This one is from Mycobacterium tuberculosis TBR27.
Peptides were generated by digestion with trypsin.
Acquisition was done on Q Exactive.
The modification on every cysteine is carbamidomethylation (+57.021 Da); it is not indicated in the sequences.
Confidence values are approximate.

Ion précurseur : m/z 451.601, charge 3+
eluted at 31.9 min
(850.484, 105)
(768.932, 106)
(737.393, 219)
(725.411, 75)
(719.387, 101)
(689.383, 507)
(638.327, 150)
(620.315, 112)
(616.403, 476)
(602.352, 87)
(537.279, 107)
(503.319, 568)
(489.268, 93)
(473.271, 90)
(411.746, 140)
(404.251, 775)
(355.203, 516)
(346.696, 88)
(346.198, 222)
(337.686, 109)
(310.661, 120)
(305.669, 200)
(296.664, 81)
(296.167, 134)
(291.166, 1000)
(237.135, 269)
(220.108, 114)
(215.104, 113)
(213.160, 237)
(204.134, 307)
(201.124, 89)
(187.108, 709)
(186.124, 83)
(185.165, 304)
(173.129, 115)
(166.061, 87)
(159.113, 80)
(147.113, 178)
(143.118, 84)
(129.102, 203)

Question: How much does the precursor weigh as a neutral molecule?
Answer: That works out to 1351.781 Da: (m/z − 1.00728) × 3.

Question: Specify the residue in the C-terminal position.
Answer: The residue is lysine (K).

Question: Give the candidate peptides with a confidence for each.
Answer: VHKGDTVLVISGK
Conf.: confident
Runners-up: n/a

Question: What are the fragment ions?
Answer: 129.102 is y1-18 | 147.113 is y1 | 173.129 is internal-TV-28 | 185.165 is internal-VL-28 | 186.124 is y2-18 | 187.108 is y2-17 | 201.124 is internal-TV | 204.134 is y2 | 213.160 is internal-VL | 237.135 is b2 | 291.166 is y3 | 310.661 is b6-18(2+) | 404.251 is y4 | 503.319 is y5 | 537.279 is b5 | 616.403 is y6 | 620.315 is b6-18 | 638.327 is b6 | 719.387 is b7-18 | 737.393 is b7 | 850.484 is b8

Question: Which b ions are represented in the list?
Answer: b2, b5, b6, b7 and b8.

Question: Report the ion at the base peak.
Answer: m/z 291.166 represents y3, namely the last 3 residues (SGK), charge 1+.

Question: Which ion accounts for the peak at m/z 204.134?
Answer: The peak at m/z 204.134 is y2: the last 2 residues (GK), charge 1+.

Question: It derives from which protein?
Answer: Large ribosomal subunit protein uL24 (rplX, P9WHB7), residues 3 to 15.